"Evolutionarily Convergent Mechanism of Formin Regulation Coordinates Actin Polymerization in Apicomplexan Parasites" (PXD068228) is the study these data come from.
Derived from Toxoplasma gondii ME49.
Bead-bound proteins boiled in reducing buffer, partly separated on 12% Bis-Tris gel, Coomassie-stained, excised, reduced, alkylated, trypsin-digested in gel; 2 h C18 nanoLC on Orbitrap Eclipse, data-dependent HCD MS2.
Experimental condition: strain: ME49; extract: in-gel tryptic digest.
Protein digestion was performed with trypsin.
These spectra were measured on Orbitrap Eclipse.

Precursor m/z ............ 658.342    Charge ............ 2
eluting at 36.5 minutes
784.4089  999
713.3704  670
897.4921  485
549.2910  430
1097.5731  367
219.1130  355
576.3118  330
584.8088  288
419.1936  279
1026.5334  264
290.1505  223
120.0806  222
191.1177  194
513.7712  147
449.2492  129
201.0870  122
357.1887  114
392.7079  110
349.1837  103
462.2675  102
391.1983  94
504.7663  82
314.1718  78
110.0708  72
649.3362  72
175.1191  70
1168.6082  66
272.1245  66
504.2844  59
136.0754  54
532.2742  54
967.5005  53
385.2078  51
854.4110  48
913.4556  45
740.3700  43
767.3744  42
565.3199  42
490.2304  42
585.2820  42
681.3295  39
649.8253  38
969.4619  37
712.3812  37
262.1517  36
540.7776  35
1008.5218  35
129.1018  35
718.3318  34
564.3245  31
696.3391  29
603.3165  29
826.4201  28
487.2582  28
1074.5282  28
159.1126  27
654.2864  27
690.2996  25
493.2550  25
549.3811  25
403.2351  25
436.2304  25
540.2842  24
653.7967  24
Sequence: FAAEIAHNISSR
Probability correct: 99%
Modified residues: none | Molecular formula: C57H90N18O18 | Calculated monoisotopic mass: 1314.6680 Da | Cleavages seen: 11 of 11 | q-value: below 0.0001 | Protein match: Ribosomal protein RPL32 (RPL32, A0A125YTP4) | Position in protein: 94-105
Peak assignments: 110.0708 (Imm-H), 120.0806 (Imm-F), 175.1191 (y1), 191.1177 (a2), 201.0870 (int AE), 219.1130 (b2), 262.1517 (y2), 272.1245 (int AAE), 290.1505 (b3), 314.1718 (int AEI), 349.1837 (y3), 357.1887 (y6++), 385.2078 (int AAEI), 391.1983 (a4), 392.7079 (y7++), 419.1936 (b4), 436.2304 (int IAHN), 449.2492 (y8++), 462.2675 (y4), 504.2844 (a5), 504.7663 (y9-H2O++), 513.7712 (y9++), 532.2742 (b5), 540.2842 (y10-H2O++), 540.7776 (y10-NH3++), 549.2910 (y10++), 576.3118 (y5), 584.8088 (y11++), 603.3165 (b6), 649.3362 (precursor-H2O++), 649.8253 (precursor-NH3++), 696.3391 (y6-NH3), 712.3812 (a7), 713.3704 (y6), 740.3700 (b7), 767.3744 (y7-NH3), 784.4089 (y7), 826.4201 (a8), 854.4110 (b8), 897.4921 (y8), 967.5005 (b9), 1008.5218 (y9-H2O), 1026.5334 (y9), 1097.5731 (y10), 1168.6082 (y11)